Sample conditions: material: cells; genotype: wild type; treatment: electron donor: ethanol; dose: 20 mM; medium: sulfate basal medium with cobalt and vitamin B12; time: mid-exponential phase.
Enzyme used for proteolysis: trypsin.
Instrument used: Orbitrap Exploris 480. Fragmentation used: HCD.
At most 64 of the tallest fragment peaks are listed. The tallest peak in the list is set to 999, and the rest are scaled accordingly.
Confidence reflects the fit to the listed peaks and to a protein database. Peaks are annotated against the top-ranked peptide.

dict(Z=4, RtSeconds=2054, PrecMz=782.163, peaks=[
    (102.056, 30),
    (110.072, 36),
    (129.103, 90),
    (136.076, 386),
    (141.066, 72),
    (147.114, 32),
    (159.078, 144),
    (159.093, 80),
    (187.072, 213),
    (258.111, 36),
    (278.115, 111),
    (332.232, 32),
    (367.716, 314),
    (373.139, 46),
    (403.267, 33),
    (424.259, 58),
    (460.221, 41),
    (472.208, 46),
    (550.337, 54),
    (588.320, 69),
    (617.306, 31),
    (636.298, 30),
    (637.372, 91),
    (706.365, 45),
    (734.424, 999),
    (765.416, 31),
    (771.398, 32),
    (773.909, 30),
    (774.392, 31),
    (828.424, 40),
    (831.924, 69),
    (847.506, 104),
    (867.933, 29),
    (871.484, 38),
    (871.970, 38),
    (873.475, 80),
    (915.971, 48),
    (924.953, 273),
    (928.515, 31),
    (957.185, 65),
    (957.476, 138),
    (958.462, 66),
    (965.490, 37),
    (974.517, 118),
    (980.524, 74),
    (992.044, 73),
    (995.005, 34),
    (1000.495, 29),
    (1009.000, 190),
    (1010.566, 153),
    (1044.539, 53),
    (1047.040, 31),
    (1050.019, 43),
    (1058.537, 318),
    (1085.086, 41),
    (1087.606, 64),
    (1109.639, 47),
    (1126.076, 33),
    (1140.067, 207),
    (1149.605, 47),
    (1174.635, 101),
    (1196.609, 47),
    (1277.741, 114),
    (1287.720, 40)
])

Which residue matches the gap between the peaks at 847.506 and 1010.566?
The distance between the peaks is 163.060, which fits the residue mass of tyrosine (Y), 163.063.

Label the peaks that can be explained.
y1+ +K	147.114
y3+ +GK	332.232
y4+ +A	403.267
y5+ +F	550.337
y6+ +S	637.372
y7+ +P	734.424
y7++	367.716
y8+ +L	847.506
y8++	424.259
y9+ +Y	1010.566
y10+ +V	1109.639
y12+ +PA	1277.741
y16++	871.484
y19++ +GAL	992.044
y20++ +W	1085.086
y21++ +E	1149.605
y27+++	980.524
b2+ +GE	187.072
b3+ +A	258.111
b4+ +D	373.139
b5+ +V	472.208
b8+ +DKL	828.424
b12++	636.298
b16++	867.933
b17++ +N	924.953
b19++ +PA	1009.000
b20++ +V	1058.537
b21++ +Y	1140.067
b22++ +L	1196.609
y1-H2O+	129.103
b19-NH3++	1000.495
b20-NH3++	1050.019
a2+	159.078
internal PSFAG	460.221
internal PSFAGK	588.320
imm(E)	102.056
imm(H)	110.072
imm(Y)	136.076
imm(W)	159.093

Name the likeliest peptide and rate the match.
GEADVDKLEWGALNVHNPAVYLPSFAGKK
Match confidence: 99%
Likely co-fragmented peptide: YNLSLTGDDVVALGK, charge 2, m/z 782.92; its peaks: b2+ 278.115, y9+ 873.475, y10+ 974.517, y11+ 1087.606, y12+ 1174.635, y13+ 1287.720